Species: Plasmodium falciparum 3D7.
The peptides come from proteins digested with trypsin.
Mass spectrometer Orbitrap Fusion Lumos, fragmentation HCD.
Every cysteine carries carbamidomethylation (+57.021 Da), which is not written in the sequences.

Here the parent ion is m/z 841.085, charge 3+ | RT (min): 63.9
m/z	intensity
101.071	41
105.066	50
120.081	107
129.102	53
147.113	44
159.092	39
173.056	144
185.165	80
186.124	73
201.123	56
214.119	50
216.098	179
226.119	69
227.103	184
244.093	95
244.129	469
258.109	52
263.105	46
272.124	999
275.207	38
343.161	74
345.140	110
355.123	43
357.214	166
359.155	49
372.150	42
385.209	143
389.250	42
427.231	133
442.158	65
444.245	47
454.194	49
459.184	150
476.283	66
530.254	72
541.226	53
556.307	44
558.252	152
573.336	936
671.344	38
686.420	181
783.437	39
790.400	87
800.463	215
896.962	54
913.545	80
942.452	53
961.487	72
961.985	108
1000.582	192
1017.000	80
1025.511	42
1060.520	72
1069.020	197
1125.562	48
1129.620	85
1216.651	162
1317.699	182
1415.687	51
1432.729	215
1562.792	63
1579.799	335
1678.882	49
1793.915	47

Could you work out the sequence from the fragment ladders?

A precursor at m/z 841.085 with charge 3+ means a neutral mass of 2520.233 Da.

The y series is read from the C-terminus and starts from water plus a proton (19.018):
y1 147.113: +128.095 = K
y2 275.207: +128.094 = K
y3 389.250: +114.043 = N
y4 476.283: +87.033 = S
y5 573.336: +97.053 = P
y6 686.420: +113.084 = L/I
y7 800.463: +114.043 = N
y8 913.545: +113.082 = L/I
y9 1000.582: +87.037 = S
y10 1129.620: +129.038 = E
y11 1216.651: +87.031 = S
y12 1317.699: +101.048 = T
y13 1432.729: +115.030 = D
y14 1579.799: +147.070 = F
y15 1678.882: +99.083 = V
How far from the last y ion to MH+? 842.36 = a gap that this step does not resolve

b ladder from the N-terminus, baseline proton = 1.007:
b2 173.056: +172.049 = a gap that fits D + G (order open)
b3 272.124: +99.068 = V
b4 385.209: +113.085 = L/I
b? 942.452: +557.243 = a gap that this step does not resolve

The complement of y 1678.882 lies 458.16 from b 385.209: a gap that this step does not resolve

These singly charged ions give only part of the sequence: (172.049 Da)VL(458.16 Da)VFDTSESLNLPSNKK. I and L are not distinguished.

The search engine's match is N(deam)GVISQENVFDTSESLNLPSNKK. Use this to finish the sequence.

172.049 = N(deam)G (calculated 172.048)
458.16 = SQEN (calculated 458.176)
Peptide mass: 2520.234 Da (calculated).

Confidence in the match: fairly confident, 95%
Marked peaks: imm. Q at 101.071; imm. F at 120.081; y(1)-H2O at 129.102; y(1) at 147.113; b(2) at 173.056; int. NV-CO at 186.124; int. IS at 201.123; int. NV at 214.119; int. SQ at 216.098; int. EN at 244.093; a(3) at 244.129; int. QE at 258.109; int. FD at 263.105; b(3) at 272.124; y(2) at 275.207; int. ENV at 343.161; int. SQE at 345.140; a(4) at 357.214; int. QEN at 372.150; b(4) at 385.209; y(3) at 389.250; int. PSNK at 427.231; int. SQEN at 459.184; y(4) at 476.283; y(5)-NH3 at 556.307; y(5) at 573.336; y(6) at 686.420; y(7)-NH3 at 783.437; y(14)++ at 790.400; y(7) at 800.463; y(16)++ at 896.962; y(8) at 913.545; b(9) at 942.452; y(17)++ at 961.487; y(17)++ isotope at 961.985; y(9) at 1000.582; y(18)-NH3++ at 1017.000; y(18)++ at 1025.511; y(19)-NH3++ at 1060.520; y(19)++ at 1069.020; y(20)++ at 1125.562; y(10) at 1129.620; y(11) at 1216.651; y(12) at 1317.699; y(13)-NH3 at 1415.687; y(13) at 1432.729; y(14) at 1579.799; y(15) at 1678.882